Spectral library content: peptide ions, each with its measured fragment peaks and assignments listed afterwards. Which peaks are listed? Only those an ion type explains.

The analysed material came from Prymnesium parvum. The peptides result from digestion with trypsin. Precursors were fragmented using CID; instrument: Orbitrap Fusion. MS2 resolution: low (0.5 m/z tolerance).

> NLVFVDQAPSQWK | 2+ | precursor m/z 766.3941
[327.25,200] = b3;[333.29,62] = y2;[474.26,284] = b4;[556.29,51] = b5-NH3;[573.38,130] = b5;[603.36,53] = y10(2+);[628.42,59] = y5-NH3;[645.36,615] = y5;
[688.36,61] = b6;[716.46,344] = y6;[757.40,999] = p-H2O(2+);[844.37,64] = y7;[870.37,106] = b8-NH3;[887.50,404] = b8;[959.45,252] = y8;[1058.51,170] = y9;
[1199.60,64] = b11;[1205.67,443] = y10;[1304.65,93] = y11;[1385.79,48] = b12
Posterior probability: 0.99